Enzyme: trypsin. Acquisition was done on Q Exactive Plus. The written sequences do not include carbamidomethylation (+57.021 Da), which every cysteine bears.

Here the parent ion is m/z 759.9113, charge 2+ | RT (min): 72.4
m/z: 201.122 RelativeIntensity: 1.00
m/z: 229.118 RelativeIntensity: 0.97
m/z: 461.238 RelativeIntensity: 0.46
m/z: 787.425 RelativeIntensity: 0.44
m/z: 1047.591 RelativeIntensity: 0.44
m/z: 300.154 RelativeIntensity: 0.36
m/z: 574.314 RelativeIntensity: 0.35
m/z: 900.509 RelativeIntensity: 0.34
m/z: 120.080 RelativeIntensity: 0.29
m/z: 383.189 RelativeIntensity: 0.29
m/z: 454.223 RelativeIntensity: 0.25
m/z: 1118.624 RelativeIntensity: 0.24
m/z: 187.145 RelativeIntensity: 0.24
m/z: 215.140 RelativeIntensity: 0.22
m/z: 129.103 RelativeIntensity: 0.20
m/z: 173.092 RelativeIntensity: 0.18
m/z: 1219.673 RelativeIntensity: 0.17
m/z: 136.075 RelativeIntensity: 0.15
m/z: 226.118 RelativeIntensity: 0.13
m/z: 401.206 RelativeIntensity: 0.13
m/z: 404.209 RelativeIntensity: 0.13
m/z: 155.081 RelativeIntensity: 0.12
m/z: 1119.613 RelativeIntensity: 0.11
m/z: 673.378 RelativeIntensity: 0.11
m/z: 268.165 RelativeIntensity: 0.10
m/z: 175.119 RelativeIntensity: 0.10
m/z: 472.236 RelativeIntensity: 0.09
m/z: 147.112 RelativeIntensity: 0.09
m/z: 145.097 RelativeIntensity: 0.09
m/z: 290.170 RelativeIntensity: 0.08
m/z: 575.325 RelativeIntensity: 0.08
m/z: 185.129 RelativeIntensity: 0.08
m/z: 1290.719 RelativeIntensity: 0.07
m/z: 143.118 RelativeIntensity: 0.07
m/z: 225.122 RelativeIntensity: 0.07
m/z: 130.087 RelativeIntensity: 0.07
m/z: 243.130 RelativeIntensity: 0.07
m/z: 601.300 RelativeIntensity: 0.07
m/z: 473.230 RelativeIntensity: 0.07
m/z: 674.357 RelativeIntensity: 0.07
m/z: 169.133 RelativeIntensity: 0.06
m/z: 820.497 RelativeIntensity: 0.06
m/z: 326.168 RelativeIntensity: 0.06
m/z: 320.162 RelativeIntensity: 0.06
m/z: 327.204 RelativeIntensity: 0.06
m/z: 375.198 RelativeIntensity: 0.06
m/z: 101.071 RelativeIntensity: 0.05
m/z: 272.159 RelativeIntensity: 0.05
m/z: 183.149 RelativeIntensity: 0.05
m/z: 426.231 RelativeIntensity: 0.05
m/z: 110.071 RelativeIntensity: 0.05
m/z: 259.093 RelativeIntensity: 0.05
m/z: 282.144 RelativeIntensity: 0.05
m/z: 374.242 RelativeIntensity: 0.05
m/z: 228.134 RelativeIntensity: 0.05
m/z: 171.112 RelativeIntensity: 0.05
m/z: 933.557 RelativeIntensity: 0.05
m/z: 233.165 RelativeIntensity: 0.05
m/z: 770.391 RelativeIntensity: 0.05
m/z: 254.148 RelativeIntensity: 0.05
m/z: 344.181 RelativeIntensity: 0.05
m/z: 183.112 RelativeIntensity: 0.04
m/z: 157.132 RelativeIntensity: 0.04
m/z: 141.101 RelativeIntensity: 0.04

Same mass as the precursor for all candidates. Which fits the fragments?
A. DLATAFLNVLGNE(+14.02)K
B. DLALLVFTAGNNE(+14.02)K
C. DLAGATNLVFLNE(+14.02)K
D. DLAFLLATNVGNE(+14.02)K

A
b and y ions that find a matching peak: 16 for A, 7 for B, 7 for C and 9 for D.

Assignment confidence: good
Ion assignments: imm. F 120.080 | y1-H2O+ 129.103 | y1-NH3+ 130.087 | LG-CO internal 143.118 | AT-CO internal 145.097 | y1+ 147.112 | AT-H2O internal 155.081 | LA-CO internal 157.132 | LG internal 171.112 | AT internal 173.092 | LA internal 185.129 | a2+ 201.122 | LN internal 228.134 | b2+ 229.118 | a3+ 272.159 | b3-H2O+ 282.144 | y2+ 290.170 | b3+ 300.154 | TAF internal 320.162 | LNV internal 327.204 | FLN internal 375.198 | b4-H2O+ 383.189 | b4+ 401.206 | y3+ 404.209 | b5-H2O+ 454.223 | y4+ 461.238 | b5+ 472.236 | y5+ 574.314 | b6-H2O+ 601.300 | y6+ 673.378 | y7-NH3+ 770.391 | y7+ 787.425 | y8+ 900.509 | y9+ 1047.591 | y10+ 1118.624 | y11+ 1219.673 | y12+ 1290.719